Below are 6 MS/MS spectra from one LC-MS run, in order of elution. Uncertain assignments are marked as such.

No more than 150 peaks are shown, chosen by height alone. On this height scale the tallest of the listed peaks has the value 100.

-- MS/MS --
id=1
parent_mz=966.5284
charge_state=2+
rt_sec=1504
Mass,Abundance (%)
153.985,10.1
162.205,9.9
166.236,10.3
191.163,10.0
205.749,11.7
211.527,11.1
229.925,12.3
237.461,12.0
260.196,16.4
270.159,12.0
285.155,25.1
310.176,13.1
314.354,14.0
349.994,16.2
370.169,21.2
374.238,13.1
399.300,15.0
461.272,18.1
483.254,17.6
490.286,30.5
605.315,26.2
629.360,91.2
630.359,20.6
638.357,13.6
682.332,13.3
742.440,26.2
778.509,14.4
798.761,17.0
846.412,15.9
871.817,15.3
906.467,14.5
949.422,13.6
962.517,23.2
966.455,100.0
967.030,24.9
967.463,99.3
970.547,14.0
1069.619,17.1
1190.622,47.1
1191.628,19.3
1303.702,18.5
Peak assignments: y2 at 260.196, b3 at 285.155, internal PASN at 370.169, y3 at 374.238, y4 at 461.272, internal PASNL at 483.254, y6 at 629.360, y6 isotope at 630.359, y7 at 742.440, b8-NH3 at 846.412, b9 at 962.517, y9 at 970.547, y10 at 1069.619, b11 at 1190.622, b11 isotope at 1191.628, b12 at 1303.702
Proposed sequence: NAVAANHK[Carbamidomethyl]VVEIPASNLK (prob. 0.20) / NAVAANH[Carbamidomethyl]KVVEIPASNLK (prob. 0.15)
Too few site-determining ions to place the modification firmly.

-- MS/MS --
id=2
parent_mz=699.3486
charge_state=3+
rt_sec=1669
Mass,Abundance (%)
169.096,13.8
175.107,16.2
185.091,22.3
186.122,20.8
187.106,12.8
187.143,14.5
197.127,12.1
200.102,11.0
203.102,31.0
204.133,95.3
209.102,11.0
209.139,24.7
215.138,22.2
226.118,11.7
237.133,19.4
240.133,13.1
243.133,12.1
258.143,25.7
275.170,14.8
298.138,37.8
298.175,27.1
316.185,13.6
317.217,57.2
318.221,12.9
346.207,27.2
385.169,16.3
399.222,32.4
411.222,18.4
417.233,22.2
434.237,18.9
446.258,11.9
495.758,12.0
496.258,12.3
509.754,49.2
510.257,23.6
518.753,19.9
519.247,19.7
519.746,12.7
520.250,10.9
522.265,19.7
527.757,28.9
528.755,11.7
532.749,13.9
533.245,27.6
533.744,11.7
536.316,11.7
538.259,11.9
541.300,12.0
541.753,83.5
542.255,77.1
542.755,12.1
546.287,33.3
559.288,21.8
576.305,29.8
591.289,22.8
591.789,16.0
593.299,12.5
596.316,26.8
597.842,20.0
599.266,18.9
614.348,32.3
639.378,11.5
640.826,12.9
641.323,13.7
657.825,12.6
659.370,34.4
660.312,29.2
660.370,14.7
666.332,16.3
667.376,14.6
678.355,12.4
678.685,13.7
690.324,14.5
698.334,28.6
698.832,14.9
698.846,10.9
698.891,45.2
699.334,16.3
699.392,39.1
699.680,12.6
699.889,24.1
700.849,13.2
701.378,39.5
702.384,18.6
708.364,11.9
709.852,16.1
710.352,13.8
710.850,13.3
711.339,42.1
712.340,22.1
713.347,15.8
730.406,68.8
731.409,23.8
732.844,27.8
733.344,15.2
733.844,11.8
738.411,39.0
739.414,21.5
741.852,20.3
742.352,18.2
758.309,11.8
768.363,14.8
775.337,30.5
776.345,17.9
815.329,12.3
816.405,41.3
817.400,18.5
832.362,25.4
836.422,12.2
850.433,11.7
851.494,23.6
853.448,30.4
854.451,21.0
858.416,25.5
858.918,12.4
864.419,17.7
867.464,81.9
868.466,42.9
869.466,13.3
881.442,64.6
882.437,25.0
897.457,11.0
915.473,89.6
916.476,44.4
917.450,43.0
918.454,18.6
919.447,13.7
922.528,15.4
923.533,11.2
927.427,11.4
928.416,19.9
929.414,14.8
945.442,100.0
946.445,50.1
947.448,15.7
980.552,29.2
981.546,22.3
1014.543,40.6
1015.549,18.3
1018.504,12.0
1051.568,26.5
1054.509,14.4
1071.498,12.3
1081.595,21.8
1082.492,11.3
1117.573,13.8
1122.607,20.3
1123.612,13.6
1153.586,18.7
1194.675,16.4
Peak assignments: y2-H2O at 186.122, y2-NH3 at 187.106, y2 at 204.133, internal PAE at 298.138, y3 at 317.217, y3 isotope at 318.221, internal SPAE at 385.169, internal PAEI at 411.222, y4 at 446.258, b9-H2O++ at 532.749, b9-NH3++ at 533.245, b9-NH3++ isotope at 533.744, b9++ at 541.753, b9++ isotope at 542.255, b9++ 2nd isotope at 542.755, y11++ at 576.305, b10++ at 591.289, b10++ isotope at 591.789, b5-CH4SO at 596.316, y6 at 614.348, b11++ at 640.826, b11++ isotope at 641.323, b5 at 660.312, y7 at 701.378, y7 isotope at 702.384, b6-CH4SO at 711.339, b6-CH4SO isotope at 712.340, b6-CH4SO 2nd isotope at 713.347, b13-H2O++ at 732.844, b13-H2O++ isotope at 733.344, b13-H2O++ 2nd isotope at 733.844, b13++ at 741.852, b13++ isotope at 742.352, b6-NH3 at 758.309, b7-CH4SO at 768.363, b6 at 775.337, b6 isotope at 776.345, b7-NH3 at 815.329, y8 at 816.405, b7 at 832.362, b8-CH4SO at 881.442, y9-H2O at 897.457, y9 at 915.473, y9 isotope at 916.476, a8 at 917.450, a8 isotope at 918.454, b8-H2O at 927.427, b8-NH3 at 928.416, b8-NH3 isotope at 929.414, b8 at 945.442, b8 isotope at 946.445, b8 2nd isotope at 947.448, y10 at 1014.543, y10 isotope at 1015.549, b9-CH4SO at 1018.504, a9 at 1054.509, b9 at 1082.492, b10-CH4SO at 1117.573
Proposed sequence: QIM[Oxidation]RDN[Deamidated]GIHVVDSPAEIGK (prob. 0.95)
Formula: C88H146N26O31S
Share of listed intensity explained: 47%
From protein: Succinate--CoA ligase [ADP-forming] subunit alpha (sucD, A5FFV4)

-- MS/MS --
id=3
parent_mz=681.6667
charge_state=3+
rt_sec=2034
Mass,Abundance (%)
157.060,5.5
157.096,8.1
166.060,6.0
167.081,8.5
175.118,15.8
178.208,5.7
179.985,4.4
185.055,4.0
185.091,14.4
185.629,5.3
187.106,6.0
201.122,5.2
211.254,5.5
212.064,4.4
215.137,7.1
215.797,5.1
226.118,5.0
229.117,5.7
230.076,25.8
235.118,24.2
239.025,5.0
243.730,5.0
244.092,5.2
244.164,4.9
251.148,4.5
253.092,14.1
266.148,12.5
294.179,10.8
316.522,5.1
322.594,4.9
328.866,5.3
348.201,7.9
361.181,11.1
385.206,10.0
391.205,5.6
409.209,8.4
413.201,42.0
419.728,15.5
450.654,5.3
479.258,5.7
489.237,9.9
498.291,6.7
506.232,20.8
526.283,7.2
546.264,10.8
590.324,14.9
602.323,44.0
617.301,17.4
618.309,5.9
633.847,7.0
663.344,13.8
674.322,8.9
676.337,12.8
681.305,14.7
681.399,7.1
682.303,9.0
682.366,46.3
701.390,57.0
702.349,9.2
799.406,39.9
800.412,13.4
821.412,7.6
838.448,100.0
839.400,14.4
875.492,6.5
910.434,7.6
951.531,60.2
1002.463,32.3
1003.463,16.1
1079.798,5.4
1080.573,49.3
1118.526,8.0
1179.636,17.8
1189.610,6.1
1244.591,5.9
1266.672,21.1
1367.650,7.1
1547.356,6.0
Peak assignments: b2-H2O at 212.064, b2 at 230.076, y2 at 294.179, y7-H2O++ at 391.205, y3 at 409.209, y4 at 546.264, b6 at 676.337, y6 at 702.349, y7 at 799.406, y7 isotope at 800.412, b7 at 839.400, y8-H2O at 910.434, b8 at 1002.463, b8 isotope at 1003.463, b10 at 1244.591, y11 at 1367.650
Proposed sequence: N[Deamidated]NVPHIYYIEPGVHDFK (prob. 0.55) / NN[Deamidated]VPHIYYIEPGVHDFK (prob. 0.45)
Too few site-determining ions to place the modification firmly.
From protein: Candidate bifunctional acetylxylan esterase/feruloyl esterase Carbohydrate esterase family 1/carbohydrate esterase family 6 (Fjoh_3878, A5FD34)

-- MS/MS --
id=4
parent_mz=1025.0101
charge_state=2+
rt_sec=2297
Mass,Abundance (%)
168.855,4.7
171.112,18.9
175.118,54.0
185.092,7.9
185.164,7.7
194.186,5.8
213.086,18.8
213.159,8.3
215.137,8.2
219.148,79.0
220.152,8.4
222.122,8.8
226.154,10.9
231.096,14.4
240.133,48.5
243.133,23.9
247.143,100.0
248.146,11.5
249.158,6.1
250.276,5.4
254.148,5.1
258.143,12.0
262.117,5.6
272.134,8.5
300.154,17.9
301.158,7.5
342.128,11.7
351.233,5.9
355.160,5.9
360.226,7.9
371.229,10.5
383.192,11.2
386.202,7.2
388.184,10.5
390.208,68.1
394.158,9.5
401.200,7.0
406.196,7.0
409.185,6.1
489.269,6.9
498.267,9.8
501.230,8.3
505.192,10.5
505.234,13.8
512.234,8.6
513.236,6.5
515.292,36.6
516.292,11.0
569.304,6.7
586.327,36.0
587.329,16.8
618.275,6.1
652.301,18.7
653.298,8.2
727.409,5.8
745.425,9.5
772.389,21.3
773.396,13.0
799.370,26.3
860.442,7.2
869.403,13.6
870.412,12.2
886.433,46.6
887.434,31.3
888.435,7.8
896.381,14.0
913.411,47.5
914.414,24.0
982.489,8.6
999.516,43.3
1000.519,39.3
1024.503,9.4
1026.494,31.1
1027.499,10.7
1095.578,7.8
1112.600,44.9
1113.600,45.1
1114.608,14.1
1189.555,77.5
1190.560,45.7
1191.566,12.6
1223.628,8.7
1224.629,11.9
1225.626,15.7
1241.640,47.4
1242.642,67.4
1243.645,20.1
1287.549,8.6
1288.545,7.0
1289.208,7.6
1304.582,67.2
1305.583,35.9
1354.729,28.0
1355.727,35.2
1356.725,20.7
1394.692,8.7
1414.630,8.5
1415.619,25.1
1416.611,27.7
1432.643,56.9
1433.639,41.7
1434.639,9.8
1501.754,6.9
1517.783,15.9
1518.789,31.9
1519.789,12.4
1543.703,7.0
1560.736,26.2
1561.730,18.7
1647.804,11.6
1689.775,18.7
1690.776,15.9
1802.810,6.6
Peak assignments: b2 at 171.112, y1 at 175.118, y2-H2O at 272.134, b3 at 300.154, b3 isotope at 301.158, internal GEAP at 355.160, b4-H2O at 383.192, internal EYL-H2O at 388.184, internal TEY at 394.158, b4 at 401.200, internal EYL at 406.196, y4-NH3 at 498.267, b5-H2O at 512.234, b5-H2O isotope at 513.236, y4 at 515.292, y4 isotope at 516.292, y5-NH3 at 569.304, y5 at 586.327, y5 isotope at 587.329, y7 at 772.389, y7 isotope at 773.396, y8-NH3 at 869.403, y8-NH3 isotope at 870.412, y8 at 886.433, y8 isotope at 887.434, y8 2nd isotope at 888.435, y9-NH3 at 982.489, y9 at 999.516, y9 isotope at 1000.519, y10-NH3 at 1095.578, y10 at 1112.600, y10 isotope at 1113.600, y10 2nd isotope at 1114.608, y11-H2O at 1223.628, y11-H2O isotope at 1224.629, y11-H2O 2nd isotope at 1225.626, y11 at 1241.640, y11 isotope at 1242.642, y11 2nd isotope at 1243.645, y12 at 1354.729, y12 isotope at 1355.727, y12 2nd isotope at 1356.725, y13 at 1517.783, y13 isotope at 1518.789, y13 2nd isotope at 1519.789
Proposed sequence: GLETEYLELINGEAPKDR via the M+2 peak (prob. 0.90)
Formula: C89H143N23O32
Share of listed intensity explained: 42%
From protein: Candidate deacetylase Carbohydrate esterase family 14 (Fjoh_2961, A5FFN5)
Likely interfering peptide: FVIEKQDYINFFDTNR/2 at m/z 1025.01, with b2 at 247.143, b3 at 360.226, y3 at 390.208, b4 at 489.269, y4 at 505.234, y5 at 652.301, b6 at 745.425, y6 at 799.370, b7 at 860.442, y7 at 913.411, y8 at 1026.494, y9 at 1189.555, y10 at 1304.582, y11 at 1432.643, y12 at 1560.736, y13 at 1689.775

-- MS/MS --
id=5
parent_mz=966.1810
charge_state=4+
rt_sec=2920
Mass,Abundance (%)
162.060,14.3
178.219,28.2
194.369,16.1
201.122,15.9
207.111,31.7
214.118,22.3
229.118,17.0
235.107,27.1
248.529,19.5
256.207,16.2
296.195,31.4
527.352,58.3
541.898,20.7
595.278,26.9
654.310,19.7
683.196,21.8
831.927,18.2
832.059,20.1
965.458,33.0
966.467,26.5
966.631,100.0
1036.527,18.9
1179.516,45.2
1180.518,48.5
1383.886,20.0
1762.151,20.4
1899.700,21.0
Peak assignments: a2 at 207.111, b2 at 235.107, y4 at 595.278, y9++ at 654.310, y8 at 1179.516, y8 isotope at 1180.518
Proposed sequence: AYIDEVMNDWAELAVEGHFYAEKPWWDYQER via the M+1 peak (prob. 0.45) / AYIDEVMN[Deamidated]DWAELAVEGHFYAEKPWWDYQER (prob. 0.10)
Either deamidation, or the instrument picked a heavier isotope.

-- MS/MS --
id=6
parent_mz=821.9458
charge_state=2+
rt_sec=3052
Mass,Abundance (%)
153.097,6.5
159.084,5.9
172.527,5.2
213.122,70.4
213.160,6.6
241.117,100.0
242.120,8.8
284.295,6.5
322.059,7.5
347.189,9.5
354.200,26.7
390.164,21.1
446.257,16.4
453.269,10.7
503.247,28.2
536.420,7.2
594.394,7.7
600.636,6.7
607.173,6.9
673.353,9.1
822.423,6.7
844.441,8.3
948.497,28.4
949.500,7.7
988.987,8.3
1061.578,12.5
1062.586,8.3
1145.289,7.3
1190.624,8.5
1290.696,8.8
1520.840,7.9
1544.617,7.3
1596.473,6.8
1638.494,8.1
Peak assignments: a2 at 213.122, internal VI at 213.160, b2 at 241.117, b2 isotope at 242.120, y3 at 347.189, b3 at 354.200, internal PYE at 390.164, y4 at 446.257, b4 at 453.269, internal ELPY at 503.247, internal PYEIVA at 673.353, y8 at 948.497, y8 isotope at 949.500, y9 at 1061.578, y9 isotope at 1062.586, y10 at 1190.624
Proposed sequence: [Delta:H(2)C(2)]-DVIVELPYEIVAEK (prob. 0.85)
Share of listed intensity explained: 74%
From protein: Large ribosomal subunit protein bL9 (rplI, A5FE75)

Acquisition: Sample species: Flavobacterium johnsoniae UW101. Sample details: strain: UW101; material: soluble fraction; extract: SDS-PAGE gel bands, trypsin digest. The sample was digested using trypsin. The instrument in this experiment was Orbitrap Fusion Lumos.